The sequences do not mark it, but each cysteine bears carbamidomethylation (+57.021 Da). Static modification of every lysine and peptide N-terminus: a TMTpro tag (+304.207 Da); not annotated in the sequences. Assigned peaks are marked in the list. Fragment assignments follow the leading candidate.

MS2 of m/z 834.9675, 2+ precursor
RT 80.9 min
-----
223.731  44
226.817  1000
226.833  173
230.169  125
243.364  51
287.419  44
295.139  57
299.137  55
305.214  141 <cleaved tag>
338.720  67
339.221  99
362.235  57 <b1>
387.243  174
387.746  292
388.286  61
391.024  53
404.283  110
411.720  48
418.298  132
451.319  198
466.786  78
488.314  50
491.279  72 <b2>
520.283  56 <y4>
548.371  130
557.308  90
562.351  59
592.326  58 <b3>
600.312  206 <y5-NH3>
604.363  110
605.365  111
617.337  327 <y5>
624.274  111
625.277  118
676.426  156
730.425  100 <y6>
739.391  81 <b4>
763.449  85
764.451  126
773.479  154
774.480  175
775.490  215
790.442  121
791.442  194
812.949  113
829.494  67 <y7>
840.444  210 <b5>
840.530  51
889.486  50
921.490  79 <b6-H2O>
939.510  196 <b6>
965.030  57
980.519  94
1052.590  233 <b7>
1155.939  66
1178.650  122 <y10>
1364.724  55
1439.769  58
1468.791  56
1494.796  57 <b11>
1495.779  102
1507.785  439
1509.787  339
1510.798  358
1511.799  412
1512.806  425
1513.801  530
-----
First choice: GETFTVLPPTFR (prob. 99%)
Molecular formula: C72[13C]7H122N16[15N]2O21
Share of listed intensity explained: 20%
Organism: Bdellovibrio bacteriovorus
Precursor neutral mass: 1667.920 Da
Stretches of unproven order: P9-F11
Likely co-fragmented peptide: IEGWPPAGWDPSQPPQK/3 at m/z 833.45, with y1 451.319, b3 604.363, y3 676.426, y4 773.479, b4 790.442

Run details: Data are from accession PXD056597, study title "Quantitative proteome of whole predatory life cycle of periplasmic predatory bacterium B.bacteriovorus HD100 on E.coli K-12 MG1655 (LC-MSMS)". The analysed material came from Bdellovibrio bacteriovorus HD100. Recorded for this sample: strain: HD100 and K-12 MG1655; material: cell pellet; genotype: wild type; medium: Ca/HEPES buffer. Enzyme used for proteolysis: trypsin. These spectra were measured on Orbitrap Fusion Lumos.